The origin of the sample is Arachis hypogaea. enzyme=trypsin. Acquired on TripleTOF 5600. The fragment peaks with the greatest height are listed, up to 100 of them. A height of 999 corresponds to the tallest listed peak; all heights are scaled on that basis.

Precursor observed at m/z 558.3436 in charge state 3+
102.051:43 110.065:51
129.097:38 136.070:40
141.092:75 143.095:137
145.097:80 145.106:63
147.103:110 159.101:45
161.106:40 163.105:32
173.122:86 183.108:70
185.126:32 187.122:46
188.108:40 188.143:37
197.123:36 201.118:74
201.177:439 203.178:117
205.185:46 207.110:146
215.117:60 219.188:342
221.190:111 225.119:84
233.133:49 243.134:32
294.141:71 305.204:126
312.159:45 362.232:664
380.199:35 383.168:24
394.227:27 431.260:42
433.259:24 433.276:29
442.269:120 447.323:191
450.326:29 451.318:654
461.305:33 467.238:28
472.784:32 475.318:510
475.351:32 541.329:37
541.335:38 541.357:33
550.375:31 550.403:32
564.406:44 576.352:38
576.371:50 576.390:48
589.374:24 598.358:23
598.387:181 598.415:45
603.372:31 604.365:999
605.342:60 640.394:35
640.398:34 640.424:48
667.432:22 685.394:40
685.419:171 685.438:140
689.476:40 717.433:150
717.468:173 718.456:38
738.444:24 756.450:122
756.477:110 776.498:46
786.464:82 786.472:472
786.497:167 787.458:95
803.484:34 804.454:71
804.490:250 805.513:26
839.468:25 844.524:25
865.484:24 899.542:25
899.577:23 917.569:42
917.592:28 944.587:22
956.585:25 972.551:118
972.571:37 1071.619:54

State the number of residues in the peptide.
Its length is 10 residues.

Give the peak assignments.
internal IE: 243.134
b1: 362.232
a2: 447.323
y1: 451.318
b2: 475.318
a3: 576.371
y2: 598.387
b3: 604.365
y3: 685.419
b4: 717.433
y4-H2O: 738.444
y4: 756.450
b5-H2O: 786.464
b5: 804.490
b6-H2O: 899.542
b6: 917.569
y6: 956.585

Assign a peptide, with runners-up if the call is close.
[iTRAQ8plex]-GIELSLASFK[iTRAQ8plex] (0.99)

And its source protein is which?
Short-chain dehydrogenase reductase 3b (Ahy_B06g080759, A0A444YIY0), residues 261 to 270.

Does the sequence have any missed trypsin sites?
Zero missed sites.

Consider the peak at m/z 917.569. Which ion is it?
The peak at m/z 917.569 comes from b6, that is, the first 6 residues (GIELSL), charge 1+.

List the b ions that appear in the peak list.
b1, b2, b3, b4, b5 and b6.